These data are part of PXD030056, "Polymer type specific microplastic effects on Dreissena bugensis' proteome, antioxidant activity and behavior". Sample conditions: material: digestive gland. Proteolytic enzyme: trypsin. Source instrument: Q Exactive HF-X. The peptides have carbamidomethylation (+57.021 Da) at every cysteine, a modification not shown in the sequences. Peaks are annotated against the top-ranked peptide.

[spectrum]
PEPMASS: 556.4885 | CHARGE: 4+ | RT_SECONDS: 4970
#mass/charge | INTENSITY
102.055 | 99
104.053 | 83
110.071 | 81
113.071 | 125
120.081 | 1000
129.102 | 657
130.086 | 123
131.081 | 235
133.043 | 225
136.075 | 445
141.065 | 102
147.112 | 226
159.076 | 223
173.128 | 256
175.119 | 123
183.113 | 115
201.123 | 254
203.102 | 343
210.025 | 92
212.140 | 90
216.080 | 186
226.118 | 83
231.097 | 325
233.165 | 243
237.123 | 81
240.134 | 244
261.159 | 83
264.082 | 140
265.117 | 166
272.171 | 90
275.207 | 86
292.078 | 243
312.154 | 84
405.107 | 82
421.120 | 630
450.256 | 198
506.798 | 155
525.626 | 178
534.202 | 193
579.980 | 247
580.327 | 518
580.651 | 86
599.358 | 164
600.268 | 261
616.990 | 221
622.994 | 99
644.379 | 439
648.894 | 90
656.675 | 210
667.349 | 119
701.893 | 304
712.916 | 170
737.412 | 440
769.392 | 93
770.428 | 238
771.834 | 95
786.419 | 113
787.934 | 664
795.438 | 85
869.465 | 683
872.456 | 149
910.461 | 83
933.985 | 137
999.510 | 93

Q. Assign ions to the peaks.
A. 120.081 -> immonium F, 129.102 -> y1-18, 421.120 -> b3, 136.075 -> immonium Y, 600.268 -> y9^2, 292.078 -> b2, 147.112 -> y1, 133.043 -> a1, 534.202 -> b4, 264.082 -> a2, 130.086 -> y1-17, 667.349 -> y5, 102.055 -> immonium E, 771.834 -> y12^2, 275.207 -> y2, 795.438 -> y6, 910.461 -> y7, 104.053 -> immonium M, 405.107 -> internal-CED

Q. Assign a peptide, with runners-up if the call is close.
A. CMELFDDICEDKDNYKK
Probability: 99%

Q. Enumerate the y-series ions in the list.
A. y1, y2, y5, y6, y7, y9 and y12.

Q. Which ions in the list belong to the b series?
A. b2, b3 and b4.

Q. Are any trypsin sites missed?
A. 2 altogether: after K12 and K16.